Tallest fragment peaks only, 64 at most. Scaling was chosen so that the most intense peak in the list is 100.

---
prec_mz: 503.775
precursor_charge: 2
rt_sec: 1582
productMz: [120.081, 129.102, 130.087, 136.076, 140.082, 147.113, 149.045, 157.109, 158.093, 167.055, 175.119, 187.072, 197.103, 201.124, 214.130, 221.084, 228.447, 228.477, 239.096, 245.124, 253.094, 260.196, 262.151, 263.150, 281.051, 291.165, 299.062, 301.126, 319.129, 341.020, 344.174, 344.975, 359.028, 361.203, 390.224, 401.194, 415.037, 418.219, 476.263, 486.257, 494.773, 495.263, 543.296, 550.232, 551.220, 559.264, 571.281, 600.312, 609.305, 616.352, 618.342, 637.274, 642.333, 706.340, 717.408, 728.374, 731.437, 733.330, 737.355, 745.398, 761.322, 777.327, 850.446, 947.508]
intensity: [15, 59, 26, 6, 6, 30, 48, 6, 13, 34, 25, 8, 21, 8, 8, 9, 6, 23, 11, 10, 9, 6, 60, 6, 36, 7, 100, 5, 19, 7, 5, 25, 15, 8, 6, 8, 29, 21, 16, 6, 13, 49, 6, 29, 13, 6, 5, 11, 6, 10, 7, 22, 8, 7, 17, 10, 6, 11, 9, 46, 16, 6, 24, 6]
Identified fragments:
y2: 262.151
parent-NH3++: 495.263
b6: 745.398
y1: 175.119
y7: 850.446
a6: 717.408
F immonium: 120.081
y1-NH3: 158.093
parent-H2O++: 494.773
y2-NH3: 245.124
b5: 616.352
b6-NH3: 728.374
y6: 737.355
y5: 609.305
y1-H2O: 157.109
Best candidate: RLQFAESR, 99%
Modified residues: none
Calculated mass: 1005.5356 Da
Matched intensity: 28%
Cleavages seen: 6 of 7
From protein: Centrosomal protein of 290 kDa (CEP290, O15078)
Location: 2247-2254
Taxon: Homo sapiens

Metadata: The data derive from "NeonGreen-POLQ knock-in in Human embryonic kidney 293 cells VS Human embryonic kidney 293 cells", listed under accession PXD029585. Sample organism: Homo sapiens. Conditions of this sample: strain: HEK-293T; material: nuclear extract; extract: mNeonGreen-Trap immunoprecipitation. Digestion enzyme: trypsin. Spectra were acquired by HCD fragmentation; the instrument was Orbitrap Exploris 480.